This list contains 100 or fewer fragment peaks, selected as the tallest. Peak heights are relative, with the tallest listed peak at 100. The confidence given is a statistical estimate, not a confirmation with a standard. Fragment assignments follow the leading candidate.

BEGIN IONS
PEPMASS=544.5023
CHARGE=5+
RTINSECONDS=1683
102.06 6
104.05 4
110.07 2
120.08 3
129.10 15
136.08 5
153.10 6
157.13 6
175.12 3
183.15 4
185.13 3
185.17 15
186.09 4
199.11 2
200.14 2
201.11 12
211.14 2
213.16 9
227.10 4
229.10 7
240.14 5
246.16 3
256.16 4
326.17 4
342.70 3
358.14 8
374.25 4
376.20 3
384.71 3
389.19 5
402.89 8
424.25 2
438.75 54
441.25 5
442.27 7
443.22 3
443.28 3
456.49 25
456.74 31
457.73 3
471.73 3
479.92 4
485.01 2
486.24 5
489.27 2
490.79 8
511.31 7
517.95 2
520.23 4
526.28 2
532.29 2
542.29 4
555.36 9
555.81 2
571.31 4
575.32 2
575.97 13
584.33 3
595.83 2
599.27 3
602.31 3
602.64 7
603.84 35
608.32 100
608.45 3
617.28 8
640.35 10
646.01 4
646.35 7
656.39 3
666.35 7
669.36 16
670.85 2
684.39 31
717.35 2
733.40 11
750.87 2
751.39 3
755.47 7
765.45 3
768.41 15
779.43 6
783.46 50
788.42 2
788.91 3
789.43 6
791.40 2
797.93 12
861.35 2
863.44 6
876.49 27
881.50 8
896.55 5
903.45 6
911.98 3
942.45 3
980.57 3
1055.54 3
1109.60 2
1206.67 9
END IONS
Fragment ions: 175.12 y1; 246.16 y2; 374.25 y3; 511.31 y4; 256.16 y4++; 640.35 y5; 768.41 y6; 384.71 y6++; 881.50 y7; 441.25 y7++; 980.57 y8; 490.79 y8++; 1109.60 y9; 1206.67 y10; 603.84 y10++; 402.89 y10+++; 669.36 y11++; 733.40 y12++; 489.27 y12+++; 797.93 y13++; 532.29 y13+++; 863.44 y14++; 575.97 y14+++; 911.98 y15++; 608.32 y15+++; 646.01 y16+++; 442.27 b4; 555.36 b5; 684.39 b6; 342.70 b6++; 783.46 b7; 896.55 b8; 751.39 y6-NH3; 376.20 y6-NH3++; 788.91 y13-H2O++; 903.45 y15-NH3++; 765.45 b7-H2O; 755.47 a7; 157.13 IA-CO internal; 183.15 LP-CO internal; 185.13 IA internal; 185.17 VL-CO internal; 199.11 PE-CO internal; 200.14 KA internal; 201.11 PM-CO internal; 211.14 LP internal; 213.16 VL internal; 227.10 PE internal; 229.10 PM internal; 326.17 PEV internal; 358.14 PME internal; 389.19 MEK internal; 443.22 AELE internal; 486.24 PMEK internal; 520.23 MEKM internal; 617.28 PMEKM internal; 102.06 imm(E); 104.05 imm(M); 110.07 imm(H); 646.35 y16+++ iso1
Match: KIAELEVLPMEKMPEVIQEHKAR
How sure: very high, 99%
Runners-up: none
Modifications: none
Elemental formula: C120H204N32O35S2
Theoretical neutral mass: 2717.4608 Da
Precursor mass error: +5.2 ppm
Bond coverage: 19 of 22
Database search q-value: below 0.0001
From protein: Redox-sensing transcriptional repressor Rex (rex, A0A1M6L7M0)
Precursor neutral mass: 2717.475 Da

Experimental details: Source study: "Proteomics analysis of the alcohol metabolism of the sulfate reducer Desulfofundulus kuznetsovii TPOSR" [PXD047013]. Sample species: Desulfofundulus sp. TPOSR. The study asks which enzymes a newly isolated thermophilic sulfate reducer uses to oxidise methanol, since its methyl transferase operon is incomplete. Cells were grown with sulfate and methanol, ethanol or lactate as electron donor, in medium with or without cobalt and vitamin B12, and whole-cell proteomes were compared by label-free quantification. Sample details: strain: TPOSR (DSM 110707); genome: GCF_011393055.1; material: cells; treatment: lactate (20 mM) as electron donor; time: mid-exponential phase. Protein cleavage by trypsin. Mass spectrometer: Orbitrap Exploris 480. Fragmentation method: HCD.